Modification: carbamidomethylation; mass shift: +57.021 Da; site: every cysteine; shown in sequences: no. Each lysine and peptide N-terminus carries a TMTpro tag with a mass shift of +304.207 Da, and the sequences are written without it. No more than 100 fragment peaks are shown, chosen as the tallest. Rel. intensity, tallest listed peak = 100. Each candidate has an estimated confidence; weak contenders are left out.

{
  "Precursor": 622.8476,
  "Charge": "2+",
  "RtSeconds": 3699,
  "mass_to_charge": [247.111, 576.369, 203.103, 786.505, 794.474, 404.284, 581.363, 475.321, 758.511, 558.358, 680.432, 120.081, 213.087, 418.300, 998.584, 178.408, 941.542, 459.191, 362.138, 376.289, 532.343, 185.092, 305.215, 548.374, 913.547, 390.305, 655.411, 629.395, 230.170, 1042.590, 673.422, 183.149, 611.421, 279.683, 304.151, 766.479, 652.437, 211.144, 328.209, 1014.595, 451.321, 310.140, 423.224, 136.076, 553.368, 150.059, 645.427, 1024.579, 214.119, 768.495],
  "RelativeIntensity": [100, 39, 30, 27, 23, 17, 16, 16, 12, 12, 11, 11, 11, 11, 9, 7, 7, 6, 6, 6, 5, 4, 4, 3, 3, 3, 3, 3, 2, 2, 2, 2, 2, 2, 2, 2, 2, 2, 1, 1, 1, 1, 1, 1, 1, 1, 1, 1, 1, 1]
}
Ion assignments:
150.059 → y1 +M
247.111 → y2 +P
362.138 → y3 +D
459.191 → y4 +P
404.284 → b1 +V
475.321 → b2 +A
576.369 → b3 +T
673.422 → b4 +P
786.505 → b5 +L
998.584 → b7 +PD
558.358 → b3-H2O
655.411 → b4-H2O
768.495 → b5-H2O
376.289 → a1
548.374 → a3
645.427 → a4
758.511 → a5
183.149 → int(PL-CO)
185.092 → int(PD-CO)
211.144 → int(PL)
213.087 → int(PD)
310.140 → int(PDP)
423.224 → int(PLPD)
305.215 → tag ion
Best match: VATPLPDPM
Reliability: 99%
Not ruled out: none close
Calculated monoisotopic mass: 1243.6807 Da
Error: -0.0 ppm
Matched intensity: 65%
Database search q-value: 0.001
Protein's organism: Homo sapiens
Neutral mass: 1243.681 Da

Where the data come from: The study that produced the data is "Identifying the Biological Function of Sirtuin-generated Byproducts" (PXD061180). The sample analysed here came from Homo sapiens. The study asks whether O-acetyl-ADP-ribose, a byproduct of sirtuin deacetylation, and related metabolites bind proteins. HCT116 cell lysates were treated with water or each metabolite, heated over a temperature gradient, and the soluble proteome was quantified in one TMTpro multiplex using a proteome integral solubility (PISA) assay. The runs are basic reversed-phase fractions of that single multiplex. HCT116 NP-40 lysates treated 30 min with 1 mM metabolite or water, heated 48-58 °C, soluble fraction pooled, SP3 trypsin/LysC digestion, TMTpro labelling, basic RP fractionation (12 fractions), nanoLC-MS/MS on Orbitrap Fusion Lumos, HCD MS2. Recorded for this sample: strain: HCT116; material: cell lysate; extract: soluble fraction after 48-58 °C heat gradient; multiplexed treatments: water control, O-acetyl-ADP-ribose, ADP-ribose, nicotinamide, NAD, AMP (1 mM each). The protein sample was treated with trypsin for digestion. Fragmentation was carried out by HCD, with Orbitrap Fusion Lumos as the instrument.